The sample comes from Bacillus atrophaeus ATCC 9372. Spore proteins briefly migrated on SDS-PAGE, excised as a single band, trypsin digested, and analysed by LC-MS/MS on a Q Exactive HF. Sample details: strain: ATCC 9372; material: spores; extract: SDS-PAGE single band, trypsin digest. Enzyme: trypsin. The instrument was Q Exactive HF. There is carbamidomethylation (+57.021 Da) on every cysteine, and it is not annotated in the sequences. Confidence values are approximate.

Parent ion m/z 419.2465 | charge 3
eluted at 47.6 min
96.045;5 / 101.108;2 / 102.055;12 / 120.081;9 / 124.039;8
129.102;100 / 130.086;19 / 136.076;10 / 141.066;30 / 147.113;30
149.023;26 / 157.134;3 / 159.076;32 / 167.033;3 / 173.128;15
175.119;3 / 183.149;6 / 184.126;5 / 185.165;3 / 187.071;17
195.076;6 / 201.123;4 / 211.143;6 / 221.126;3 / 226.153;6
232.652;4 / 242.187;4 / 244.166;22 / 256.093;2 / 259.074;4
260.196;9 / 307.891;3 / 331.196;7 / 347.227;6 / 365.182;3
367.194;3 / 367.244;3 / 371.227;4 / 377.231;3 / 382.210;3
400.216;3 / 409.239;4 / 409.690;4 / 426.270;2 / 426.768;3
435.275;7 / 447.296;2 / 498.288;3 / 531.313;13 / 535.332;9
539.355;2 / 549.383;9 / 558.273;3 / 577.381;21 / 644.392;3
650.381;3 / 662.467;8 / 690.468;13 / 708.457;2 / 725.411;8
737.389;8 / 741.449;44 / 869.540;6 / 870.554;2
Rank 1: GESLKPIISSPK (confidence 99%)
Modified residues: none; Chemical formula: C56H98N14O18; Precursor mass error: -0.5 ppm; Cleavages seen: 8 of 11; Protein: non-reducing end alpha-L-arabinofuranosidase (BATR1942_12120, A0ABN3ZCB6); Residues: 383-394; Neutral mass: 1254.718 Da; Residues whose order the peaks leave open: G1-E2, S3-L4, I8-S9
Assignments: y1 (147.11); y2 (244.17); y3 (331.20); y5 (531.31); y6 (644.39); y7 (741.45); y7^2 (371.23); y8 (869.54); y8^2 (435.28); y10^2 (535.33); b2 (187.07); b7 (725.41); y1-H2O (129.10); y1-NH3 (130.09); y2-H2O (226.15); y4-H2O (400.22); y8-H2O^2 (426.27); y8-NH3^2 (426.77); b3-H2O (256.09); a2 (159.08); internal PIISS (498.29); Imm-K (101.11); Imm-E (102.06)